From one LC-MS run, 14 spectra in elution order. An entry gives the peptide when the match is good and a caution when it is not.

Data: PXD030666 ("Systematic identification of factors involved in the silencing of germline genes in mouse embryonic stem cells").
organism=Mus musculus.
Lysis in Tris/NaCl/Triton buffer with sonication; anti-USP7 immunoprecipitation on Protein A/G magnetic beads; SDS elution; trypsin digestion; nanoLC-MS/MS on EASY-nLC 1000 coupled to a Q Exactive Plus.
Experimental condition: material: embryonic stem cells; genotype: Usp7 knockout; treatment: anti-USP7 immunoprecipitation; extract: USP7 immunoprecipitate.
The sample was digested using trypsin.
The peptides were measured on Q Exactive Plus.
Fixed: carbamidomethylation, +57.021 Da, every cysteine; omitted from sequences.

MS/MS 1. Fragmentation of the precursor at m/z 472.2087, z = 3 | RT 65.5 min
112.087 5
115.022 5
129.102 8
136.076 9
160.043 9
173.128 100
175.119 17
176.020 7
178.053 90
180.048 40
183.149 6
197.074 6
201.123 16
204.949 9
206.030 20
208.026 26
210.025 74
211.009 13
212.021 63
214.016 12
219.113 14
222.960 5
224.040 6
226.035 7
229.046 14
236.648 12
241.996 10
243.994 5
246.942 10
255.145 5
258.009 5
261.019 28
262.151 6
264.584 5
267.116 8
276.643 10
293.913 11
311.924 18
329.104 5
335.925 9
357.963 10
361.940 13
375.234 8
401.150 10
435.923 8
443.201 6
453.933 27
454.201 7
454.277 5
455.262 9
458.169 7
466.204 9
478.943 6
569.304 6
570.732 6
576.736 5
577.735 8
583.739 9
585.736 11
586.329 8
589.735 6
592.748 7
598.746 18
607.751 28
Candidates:
1. SLSSDEATNPISR plus a calcium ion in place of two protons (+37.947 Da), site not determined	90%
Protein: FMR1-interacting protein NUFIP2 (Nufip2, Q5F2E7) | Species: Mus musculus
Fragment ions: 112.087: imm(R-NH3), 173.128: a2, 175.119: y1, 201.123: b2, 236.648: y4(2+), 262.151: y2, 375.234: y3, 454.277: y4-H2O, 455.262: y4-NH3, 466.204: parent-H2O(3+), 569.304: y5-NH3, 586.329: y5, 598.746: y11-H2O(2+), 607.751: y11(2+)

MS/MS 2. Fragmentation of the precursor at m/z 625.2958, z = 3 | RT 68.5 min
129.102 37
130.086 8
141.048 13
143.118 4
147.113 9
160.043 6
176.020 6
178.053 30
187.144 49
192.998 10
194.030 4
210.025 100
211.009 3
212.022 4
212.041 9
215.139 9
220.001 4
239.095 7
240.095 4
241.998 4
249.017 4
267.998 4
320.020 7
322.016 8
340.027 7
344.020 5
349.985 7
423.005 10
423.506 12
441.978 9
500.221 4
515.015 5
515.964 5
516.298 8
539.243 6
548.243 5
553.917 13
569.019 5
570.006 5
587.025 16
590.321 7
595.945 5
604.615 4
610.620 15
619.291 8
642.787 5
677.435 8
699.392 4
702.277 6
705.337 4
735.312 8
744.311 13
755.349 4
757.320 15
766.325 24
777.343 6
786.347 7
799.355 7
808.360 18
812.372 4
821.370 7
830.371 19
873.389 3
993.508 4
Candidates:
1. TLKGETTTEAVDAATAEK and a calcium ion in place of two protons (+37.947 Da), position not fixed by the fragments	40%
2. something unlisted	60%
Fragment ions: 129.102: y1-H2O, 130.086: y1-NH3, 147.113: y1, 187.144: a2, 215.139: b2, 500.221: b9(2+), 553.917: y16(3+), 590.321: y6, 619.291: parent-H2O(3+), 642.787: b12(2+), 705.337: y7, 755.349: b15-H2O(2+), 757.320: y15-H2O(2+), 766.325: y15(2+), 821.370: y16-H2O(2+), 830.371: y16(2+)

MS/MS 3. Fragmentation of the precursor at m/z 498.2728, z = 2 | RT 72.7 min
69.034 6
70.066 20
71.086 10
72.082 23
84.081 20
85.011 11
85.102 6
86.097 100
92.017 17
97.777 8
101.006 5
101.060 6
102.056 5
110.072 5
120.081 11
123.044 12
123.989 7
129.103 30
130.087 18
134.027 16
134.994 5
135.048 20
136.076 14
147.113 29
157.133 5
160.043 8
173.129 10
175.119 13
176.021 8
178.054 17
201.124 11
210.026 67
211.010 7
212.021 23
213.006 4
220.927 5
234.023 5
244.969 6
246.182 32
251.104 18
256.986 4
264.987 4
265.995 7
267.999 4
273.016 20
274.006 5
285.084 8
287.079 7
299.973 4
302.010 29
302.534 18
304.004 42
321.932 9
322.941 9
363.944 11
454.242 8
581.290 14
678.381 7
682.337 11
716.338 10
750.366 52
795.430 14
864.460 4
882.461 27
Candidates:
1. LSLTPTDVK with a sodium ion in place of a proton (+21.982 Da) (unlocalised)	90%
Protein: Ataxin-2-like protein (Atxn2l, Q7TQH0) | Species: Mus musculus
Fragment ions: 70.066: imm(P), 72.082: imm(V), 84.081: imm(K-NH3), 86.097: imm(L/I), 129.103: y1-H2O, 130.087: y1-NH3, 147.113: y1, 173.129: a2, 201.124: b2, 246.182: y2, 581.290: y5, 682.337: y6, 750.366: b7, 795.430: y7, 864.460: y8-H2O, 882.461: y8

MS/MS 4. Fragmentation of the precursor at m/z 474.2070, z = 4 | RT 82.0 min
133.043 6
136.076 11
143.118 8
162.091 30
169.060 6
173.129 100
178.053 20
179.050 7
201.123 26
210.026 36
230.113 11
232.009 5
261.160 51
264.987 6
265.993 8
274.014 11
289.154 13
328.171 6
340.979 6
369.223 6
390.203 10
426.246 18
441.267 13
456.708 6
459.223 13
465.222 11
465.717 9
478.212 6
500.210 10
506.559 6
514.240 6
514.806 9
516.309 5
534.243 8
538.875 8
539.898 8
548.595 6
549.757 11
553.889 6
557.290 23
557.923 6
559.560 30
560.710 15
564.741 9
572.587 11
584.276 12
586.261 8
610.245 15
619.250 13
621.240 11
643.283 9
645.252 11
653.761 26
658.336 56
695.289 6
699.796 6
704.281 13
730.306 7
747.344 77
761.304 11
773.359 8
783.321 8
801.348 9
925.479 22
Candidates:
1. VTQGTTSVVQSFNRGDC, carrying a calcium ion in place of two protons (+37.947 Da) at an undetermined site	40%
2. something unlisted	60%
Fragment ions: 133.043: imm(C(cam)), 173.129: a2, 179.050: y1, 201.123: b2, 328.171: internal NRG, 560.710: y9(2+), 610.245: y10(2+), 645.252: y11-NH3(2+), 653.761: y11(2+), 704.281: y12(2+), 783.321: y14(2+)

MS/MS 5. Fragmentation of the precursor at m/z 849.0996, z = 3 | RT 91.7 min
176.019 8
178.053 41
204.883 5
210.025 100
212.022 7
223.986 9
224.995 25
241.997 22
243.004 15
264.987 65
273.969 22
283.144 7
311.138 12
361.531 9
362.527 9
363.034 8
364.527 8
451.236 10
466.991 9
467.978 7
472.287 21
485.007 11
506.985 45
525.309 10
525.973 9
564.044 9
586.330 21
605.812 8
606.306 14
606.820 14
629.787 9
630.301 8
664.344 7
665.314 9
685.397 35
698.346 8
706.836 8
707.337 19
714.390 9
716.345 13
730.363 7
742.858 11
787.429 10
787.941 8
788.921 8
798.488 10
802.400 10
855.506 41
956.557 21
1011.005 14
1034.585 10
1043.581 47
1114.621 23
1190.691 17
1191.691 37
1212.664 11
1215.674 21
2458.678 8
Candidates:
1. KLTFHSPEASCATASTGIVNPSIR picked at isotope +1	90%
Modified residues: only the fixed ones | Calculated mass: 2543.2802 Da | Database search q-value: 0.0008 | Protein: Protein aurora borealis (Bora, Q8BS90) | Species: Mus musculus | Order not fixed by the main ion series: K1-S6, P7-C11, P21-R24
Fragment ions: 472.287: y4, 586.330: y5, 629.787: b11(2+), 665.314: b12(2+), 685.397: y6, 706.836: b13-H2O(2+), 707.337: b13-NH3(2+), 714.390: b6, 798.488: y7, 855.506: y8, 956.557: y9, 1043.581: y10, 1114.621: y11, 1215.674: y12

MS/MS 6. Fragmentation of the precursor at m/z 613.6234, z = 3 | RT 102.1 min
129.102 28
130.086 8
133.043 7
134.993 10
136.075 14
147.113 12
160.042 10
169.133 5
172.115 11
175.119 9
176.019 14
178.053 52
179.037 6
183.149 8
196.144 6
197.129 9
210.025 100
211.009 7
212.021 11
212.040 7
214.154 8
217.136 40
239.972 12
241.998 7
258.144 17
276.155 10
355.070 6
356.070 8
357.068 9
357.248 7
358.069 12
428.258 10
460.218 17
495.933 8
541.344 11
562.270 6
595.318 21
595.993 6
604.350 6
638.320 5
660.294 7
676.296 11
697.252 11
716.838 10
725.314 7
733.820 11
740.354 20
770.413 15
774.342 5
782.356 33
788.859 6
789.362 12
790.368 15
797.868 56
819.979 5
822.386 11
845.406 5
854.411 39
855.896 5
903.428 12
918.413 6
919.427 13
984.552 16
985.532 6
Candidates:
1. MLDAEDIVNTARPDEK + a sodium ion in place of a proton (+21.982 Da) (site open)	40%
2. something unlisted	60%
Fragment ions: 129.102: y1-H2O, 130.086: y1-NH3, 147.113: y1, 217.136: a2, 258.144: y2-H2O, 276.155: y2, 697.252: b6, 740.354: y13(2+), 782.356: b14(2+), 788.859: y14-H2O(2+), 789.362: y14-NH3(2+), 797.868: y14(2+), 845.406: y15-H2O(2+), 854.411: y15(2+)

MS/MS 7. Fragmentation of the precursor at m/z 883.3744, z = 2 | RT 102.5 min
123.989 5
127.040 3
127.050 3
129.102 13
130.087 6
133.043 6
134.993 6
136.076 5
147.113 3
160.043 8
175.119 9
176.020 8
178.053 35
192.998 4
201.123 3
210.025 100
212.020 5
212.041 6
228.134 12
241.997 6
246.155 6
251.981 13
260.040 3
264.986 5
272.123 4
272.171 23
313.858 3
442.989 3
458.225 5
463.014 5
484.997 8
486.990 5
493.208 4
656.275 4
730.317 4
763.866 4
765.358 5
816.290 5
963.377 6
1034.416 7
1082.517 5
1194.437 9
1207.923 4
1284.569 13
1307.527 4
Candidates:
1. ISEQLCAFCYCGEK picked at isotope +1	90%
Modified residues: only the fixed ones | Calculated mass: 1763.7317 Da | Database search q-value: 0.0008 | Protein: Histone-lysine N-methyltransferase 2C (Kmt2c, Q8BRH4) | Species: Mus musculus | Order not fixed by the main ion series: I1-S2, E3-Q4, C11-E13
Fragment ions: 129.102: y1-H2O, 130.087: y1-NH3, 133.043: imm(C(cam)), 136.076: imm(Y), 147.113: y1, 201.123: b2, 458.225: b4, 493.208: y4, 656.275: y5, 816.290: y6, 963.377: y7, 1034.416: y8, 1194.437: y9, 1307.527: y10

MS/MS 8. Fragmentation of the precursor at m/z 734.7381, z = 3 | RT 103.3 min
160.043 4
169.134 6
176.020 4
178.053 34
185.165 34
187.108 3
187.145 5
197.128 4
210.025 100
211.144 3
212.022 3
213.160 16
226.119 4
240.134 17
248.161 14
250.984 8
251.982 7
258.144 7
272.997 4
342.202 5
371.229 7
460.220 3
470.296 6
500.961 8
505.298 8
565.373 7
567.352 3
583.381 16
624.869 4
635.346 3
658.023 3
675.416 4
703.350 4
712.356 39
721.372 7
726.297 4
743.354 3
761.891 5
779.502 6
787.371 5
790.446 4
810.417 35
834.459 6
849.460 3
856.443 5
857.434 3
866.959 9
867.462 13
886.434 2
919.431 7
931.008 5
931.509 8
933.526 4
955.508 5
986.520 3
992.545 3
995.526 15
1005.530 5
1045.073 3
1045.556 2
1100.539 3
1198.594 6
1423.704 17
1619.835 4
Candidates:
1. LVEKLPVPQNEVITDASVTK and a sodium ion in place of a proton (+21.982 Da), position not fixed by the fragments	90%
Protein: Echinoderm microtubule-associated protein-like 4 (Eml4, Q3UMY5) | Species: Mus musculus
Fragment ions: 169.134: internal PV-CO, 185.165: a2, 187.108: internal SV, 197.128: internal PV, 211.144: internal LP, 213.160: b2, 226.119: internal PQ, 240.134: internal EK-H2O, 248.161: y2, 258.144: internal EK, 342.202: b3, 371.229: internal EKL, 470.296: b4, 505.298: y5, 565.373: b5-H2O, 583.381: b5, 635.346: b11(2+), 712.356: y13(2+), 721.372: y7, 761.891: y14(2+), 779.502: b7, 810.417: y15(2+), 834.459: y8, 849.460: b15(2+), 866.959: y16(2+), 867.462: y16(2+)+i, 931.008: y17(2+), 931.509: y17(2+)+i, 933.526: y9, 986.520: y18-H2O(2+), 995.526: y18(2+), 1198.594: y11, 1423.704: y13, 1619.835: y15

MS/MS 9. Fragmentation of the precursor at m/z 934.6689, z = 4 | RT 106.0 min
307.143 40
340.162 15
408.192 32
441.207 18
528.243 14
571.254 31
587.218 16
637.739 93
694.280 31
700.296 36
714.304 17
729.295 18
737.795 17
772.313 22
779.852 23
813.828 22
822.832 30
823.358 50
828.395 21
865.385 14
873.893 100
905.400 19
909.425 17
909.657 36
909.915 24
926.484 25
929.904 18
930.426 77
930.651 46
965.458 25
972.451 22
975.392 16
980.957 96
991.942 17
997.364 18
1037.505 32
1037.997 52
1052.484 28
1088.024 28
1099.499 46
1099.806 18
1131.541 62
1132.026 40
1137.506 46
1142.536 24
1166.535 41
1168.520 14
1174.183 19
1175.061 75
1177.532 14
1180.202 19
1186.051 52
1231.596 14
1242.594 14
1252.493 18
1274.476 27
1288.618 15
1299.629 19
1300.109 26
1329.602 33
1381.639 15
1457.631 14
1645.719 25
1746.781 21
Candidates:
1. TPQNSADCTYNLSSTLTLTSTQYNSHKEYTCK plus a sodium ion in place of a proton (+21.982 Da), site not determined	90%
Fragment ions: 307.143: y2, 340.162: internal PQN, 408.192: y3, 441.207: b4, 528.243: b5, 571.254: y4, 700.296: y5, 779.852: y12(2+), 823.358: y13(2+), 828.395: y6, 865.385: y14-NH3(2+), 873.893: y14(2+), 930.426: y15(2+), 965.458: y7, 972.451: y16-NH3(2+), 980.957: y16(2+), 997.364: b9, 1037.505: y17(2+), 1052.484: y8, 1088.024: y18(2+), 1131.541: y19(2+), 1166.535: y9, 1175.061: y20(2+), 1231.596: y21(2+), 1274.476: b11, 1288.618: y22(2+), 1329.602: y10, 1457.631: y11, 1645.719: y13, 1746.781: y14

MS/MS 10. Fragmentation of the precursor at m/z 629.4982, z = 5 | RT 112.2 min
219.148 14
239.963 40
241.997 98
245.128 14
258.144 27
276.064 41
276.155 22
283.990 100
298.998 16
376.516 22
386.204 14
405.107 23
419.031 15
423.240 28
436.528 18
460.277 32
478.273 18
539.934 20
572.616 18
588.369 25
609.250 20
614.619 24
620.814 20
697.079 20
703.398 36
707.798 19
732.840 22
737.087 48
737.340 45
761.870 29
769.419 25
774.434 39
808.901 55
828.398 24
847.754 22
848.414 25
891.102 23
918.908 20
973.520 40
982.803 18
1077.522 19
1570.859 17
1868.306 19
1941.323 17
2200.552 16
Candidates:
1. VVCDEN[Deamidated]GSKGYAFVHFETQEAADKAIEK	85%
2. something unlisted	15%
Modified residues: deamidation on N6 | Calculated mass: 3142.4553 Da | Protein: Polyadenylate-binding protein (Pabpc4, Q6PHQ9) | Species: Mus musculus | Order not fixed by the main ion series: V1-E5, N6-K9, G10-F13, H15-E20, A25-I26, E27-K28
Fragment ions: 258.144: y2-H2O, 276.155: y2, 386.204: internal AADK, 405.107: internal CDE, 423.240: y8(2+), 460.277: y4, 572.616: y15(3+), 588.369: y5, 703.398: y6, 774.434: y7, 808.901: y14(2+), 847.754: y23(3+), 1077.522: y19(2+)

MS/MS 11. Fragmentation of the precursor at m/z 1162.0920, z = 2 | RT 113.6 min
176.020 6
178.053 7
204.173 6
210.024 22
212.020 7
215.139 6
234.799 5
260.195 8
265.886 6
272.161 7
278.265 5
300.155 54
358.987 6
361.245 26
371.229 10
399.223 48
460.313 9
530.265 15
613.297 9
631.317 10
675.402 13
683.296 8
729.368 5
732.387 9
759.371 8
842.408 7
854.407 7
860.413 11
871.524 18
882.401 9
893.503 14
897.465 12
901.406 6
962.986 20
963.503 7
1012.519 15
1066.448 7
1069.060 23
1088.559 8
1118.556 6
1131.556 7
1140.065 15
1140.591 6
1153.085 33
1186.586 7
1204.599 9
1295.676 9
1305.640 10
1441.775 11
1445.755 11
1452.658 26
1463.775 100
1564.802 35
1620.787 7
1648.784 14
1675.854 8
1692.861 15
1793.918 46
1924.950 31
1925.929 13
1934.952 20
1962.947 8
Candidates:
1. ADIVMTQTPASVSEPVGGTVTIK, carrying a sodium ion in place of a proton (+21.982 Da) at an undetermined site	90%
Fragment ions: 215.139: internal TI, 260.195: y2, 272.161: a3, 300.155: b3, 361.245: y3, 371.229: a4, 399.223: b4, 460.313: y4, 530.265: b5, 613.297: b6-H2O, 631.317: b6, 675.402: y7, 732.387: y15(2+), 759.371: b7, 842.408: b8-H2O, 860.413: b8, 871.524: y9, 897.465: y18(2+), 962.986: y19(2+), 1012.519: y20(2+), 1069.060: y21(2+), 1153.085: parent-H2O(2+), 1295.676: y13, 1445.755: y15-H2O, 1452.658: b14, 1463.775: y15, 1564.802: y16, 1620.787: a16, 1648.784: b16, 1675.854: y17-NH3, 1692.861: y17, 1793.918: y18, 1924.950: y19, 1934.952: a20, 1962.947: b20

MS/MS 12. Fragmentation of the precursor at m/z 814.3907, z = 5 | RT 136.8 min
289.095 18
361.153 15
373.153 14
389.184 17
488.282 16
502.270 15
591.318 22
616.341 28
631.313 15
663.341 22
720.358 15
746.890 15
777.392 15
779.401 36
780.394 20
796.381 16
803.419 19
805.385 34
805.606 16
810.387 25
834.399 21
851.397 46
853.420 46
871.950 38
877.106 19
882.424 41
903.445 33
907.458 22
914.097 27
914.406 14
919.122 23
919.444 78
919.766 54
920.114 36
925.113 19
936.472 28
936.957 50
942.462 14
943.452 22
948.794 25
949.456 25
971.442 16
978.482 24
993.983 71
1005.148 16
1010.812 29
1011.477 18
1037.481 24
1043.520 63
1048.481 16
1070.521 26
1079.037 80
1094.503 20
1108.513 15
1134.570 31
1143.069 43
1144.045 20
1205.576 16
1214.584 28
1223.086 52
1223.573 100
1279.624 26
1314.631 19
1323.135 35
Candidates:
1. MEKLEGYWGEAQSLCQAVDEHLRETQAQYQALER picked at isotope +1	98%
Modified residues: only the fixed ones | Calculated mass: 4065.8949 Da | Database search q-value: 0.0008 | Protein: Neurabin-2 (Ppp1r9b, Q6R891) | Species: Mus musculus | Order not fixed by the main ion series: M1-K3, G6-Y7, R23-A27, A31-R34
Fragment ions: 289.095: internal CQ, 361.153: internal SLC, 373.153: internal WGE, 389.184: b3, 488.282: y4, 502.270: b4, 616.341: y5, 631.313: b5, 746.890: y12(2+), 779.401: y6, 803.419: y13(2+), 851.397: b7, 853.420: y21(3+), 871.950: y14(2+), 882.424: y22(3+), 907.458: y7, 925.113: y23(3+), 936.472: y15(2+), 948.794: y24(3+), 993.983: y16(2+), 1010.812: y26(3+), 1037.481: b8, 1043.520: y17(2+), 1070.521: y18-NH3(2+), 1079.037: y18(2+), 1094.503: b9, 1134.570: y19-NH3(2+), 1143.069: y19(2+), 1214.584: y20-NH3(2+), 1223.086: y20(2+), 1279.624: y21(2+), 1314.631: y22-NH3(2+), 1323.135: y22(2+)

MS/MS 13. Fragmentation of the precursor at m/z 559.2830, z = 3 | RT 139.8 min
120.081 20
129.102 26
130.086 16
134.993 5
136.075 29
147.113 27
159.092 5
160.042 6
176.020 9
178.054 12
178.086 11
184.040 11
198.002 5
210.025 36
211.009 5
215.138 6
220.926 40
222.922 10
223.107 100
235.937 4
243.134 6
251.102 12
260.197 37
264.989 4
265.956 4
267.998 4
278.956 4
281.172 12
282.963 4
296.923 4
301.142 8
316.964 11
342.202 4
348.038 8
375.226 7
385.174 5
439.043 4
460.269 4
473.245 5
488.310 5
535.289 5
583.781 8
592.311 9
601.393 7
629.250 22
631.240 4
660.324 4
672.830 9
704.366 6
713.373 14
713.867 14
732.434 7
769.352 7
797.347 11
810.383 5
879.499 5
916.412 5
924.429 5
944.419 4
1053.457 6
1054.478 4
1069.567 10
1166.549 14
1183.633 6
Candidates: unknown

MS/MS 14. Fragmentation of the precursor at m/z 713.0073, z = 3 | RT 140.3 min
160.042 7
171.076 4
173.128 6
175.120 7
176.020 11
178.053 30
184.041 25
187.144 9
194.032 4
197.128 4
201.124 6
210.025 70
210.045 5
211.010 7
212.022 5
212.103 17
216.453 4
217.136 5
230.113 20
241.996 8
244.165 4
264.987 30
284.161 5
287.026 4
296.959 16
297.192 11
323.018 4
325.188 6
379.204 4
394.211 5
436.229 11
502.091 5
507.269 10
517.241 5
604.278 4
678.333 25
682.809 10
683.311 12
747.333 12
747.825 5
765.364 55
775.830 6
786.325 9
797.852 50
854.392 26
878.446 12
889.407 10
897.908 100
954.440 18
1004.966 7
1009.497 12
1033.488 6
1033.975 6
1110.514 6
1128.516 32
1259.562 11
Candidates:
1. AGTLSITEFADMLSGNAGGFR plus a sodium ion in place of a proton (+21.982 Da), site not determined	90%
Protein: Plectin (Plec, Q9QXS1) | Species: Mus musculus
Fragment ions: 173.128: internal LS-CO, 175.120: y1, 201.124: internal LS, 212.103: b3-H2O, 230.113: b3, 325.188: b4-H2O, 379.204: y3, 436.229: y4, 507.269: y5, 604.278: y6-NH3, 678.333: y7, 682.809: y13(2+), 683.311: y13(2+)+i, 747.333: y14(2+), 765.364: y8, 797.852: y15(2+), 854.392: y16(2+), 878.446: y9, 889.407: y17-NH3(2+), 897.908: y17(2+), 954.440: y18(2+), 1004.966: y19(2+), 1009.497: y10, 1033.488: y20(2+), 1110.514: b11-H2O, 1128.516: b11, 1259.562: b12